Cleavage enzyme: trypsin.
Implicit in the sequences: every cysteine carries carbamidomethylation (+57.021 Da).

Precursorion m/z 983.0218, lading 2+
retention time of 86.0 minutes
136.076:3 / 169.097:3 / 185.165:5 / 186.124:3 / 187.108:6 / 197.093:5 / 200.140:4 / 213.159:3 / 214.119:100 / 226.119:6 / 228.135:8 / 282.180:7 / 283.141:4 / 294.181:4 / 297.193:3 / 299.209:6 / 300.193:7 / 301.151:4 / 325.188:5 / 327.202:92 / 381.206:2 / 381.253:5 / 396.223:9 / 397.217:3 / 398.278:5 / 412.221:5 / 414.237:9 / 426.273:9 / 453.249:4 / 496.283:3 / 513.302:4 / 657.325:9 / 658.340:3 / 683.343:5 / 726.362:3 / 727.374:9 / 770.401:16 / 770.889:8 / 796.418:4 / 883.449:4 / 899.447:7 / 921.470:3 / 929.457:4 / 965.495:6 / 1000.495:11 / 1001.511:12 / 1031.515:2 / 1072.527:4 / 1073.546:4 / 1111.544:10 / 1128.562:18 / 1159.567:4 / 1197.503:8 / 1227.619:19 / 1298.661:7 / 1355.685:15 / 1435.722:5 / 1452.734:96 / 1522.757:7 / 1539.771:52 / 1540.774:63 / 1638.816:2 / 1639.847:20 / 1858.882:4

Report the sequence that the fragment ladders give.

The precursor, m/z 983.0218 with charge state 2+, has neutral mass 1964.029 Da.

y series, C-terminal end first, starting from the mass of water plus a proton (19.018):
y2 294.181: +275.163 = maybe F + K; order not shown
y3 381.206: +87.025 = S
y5 657.325: +276.119 = maybe E + F; order not shown
y6 770.401: +113.076 = L/I
y7 899.447: +129.046 = E
y8 1000.495: +101.048 = T
y9 1128.562: +128.067 = Q
y10 1227.619: +99.057 = V
y11 1298.661: +71.042 = A
y12 1355.685: +57.024 = G
y13 1452.734: +97.049 = P
y14 1539.771: +87.037 = S
Step from the last y ion to MH+: 425.27 = a gap, left open

b series, read from the N-terminus, beginning at a proton (1.007):
b2 214.119: +213.112 = maybe G + R, or N + V; order not shown
b3 327.202: +113.083 = L/I
b4 426.273: +99.071 = V
b5 513.302: +87.029 = S

These steps get as far as (213.112 Da)LVSPGAVQTEL(276.119 Da)S(275.163 Da), leaving the gaps open. Leu and Ile weigh the same, so both are written L.

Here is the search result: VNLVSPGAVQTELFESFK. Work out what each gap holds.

VN accounts for the 213.112 gap (calc. 213.111).
FE accounts for the 276.119 gap (calc. 276.111).
FK accounts for the 275.163 gap (calc. 275.163).
Its calculated mass is 1964.025 Da, and the precursor gives 1964.029.

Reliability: near certain
Annotation:
int VS-H2O 169.097
int LV-CO 185.165
a2 186.124
int VS 187.108
b2-NH3 197.093
int NL-CO 200.140
int LV 213.159
b2 214.119
int PGA 226.119
int NL 228.135
int LVS-H2O 282.180
y2 294.181
a3 299.209
int LVS 300.193
int PGAV 325.188
b3 327.202
y3 381.206
a4 398.278
int NLVS 414.237
b4 426.273
b5-NH3 496.283
b5 513.302
y5 657.325
y6 770.401
y7 899.447
y8 1000.495
y9-NH3 1111.544
y9 1128.562
y10 1227.619
y11 1298.661
y12 1355.685
y13-NH3 1435.722
y13 1452.734
y14-NH3 1522.757
y14 1539.771
y14 isotope 1540.774
y15 1638.816